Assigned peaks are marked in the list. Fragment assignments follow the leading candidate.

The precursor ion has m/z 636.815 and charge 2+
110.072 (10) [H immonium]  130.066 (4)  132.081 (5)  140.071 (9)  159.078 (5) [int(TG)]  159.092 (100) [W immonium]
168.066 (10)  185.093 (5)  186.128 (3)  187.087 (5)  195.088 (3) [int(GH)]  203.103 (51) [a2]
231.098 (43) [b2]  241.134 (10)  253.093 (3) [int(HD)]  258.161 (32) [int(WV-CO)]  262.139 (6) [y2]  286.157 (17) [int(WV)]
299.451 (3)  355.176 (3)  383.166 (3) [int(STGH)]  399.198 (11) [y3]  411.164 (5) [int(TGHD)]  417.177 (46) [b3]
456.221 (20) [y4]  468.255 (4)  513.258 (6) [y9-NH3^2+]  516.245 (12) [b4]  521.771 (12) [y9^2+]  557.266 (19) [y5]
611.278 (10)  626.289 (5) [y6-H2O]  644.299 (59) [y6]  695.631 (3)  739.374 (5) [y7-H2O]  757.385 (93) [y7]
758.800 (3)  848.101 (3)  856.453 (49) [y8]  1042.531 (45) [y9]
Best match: TEWVISTGHDK (near certain)
Modifications: none | Calculated mass: 1271.6146 Da | Intensity explained: 89% | Bonds covered: 8 of 10 | Neutral mass: 1271.615 Da | Order not fixed by the main ion series: T1-E2, D10-K11

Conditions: Taxon: Homo sapiens. The experiment used HCD for fragmentation.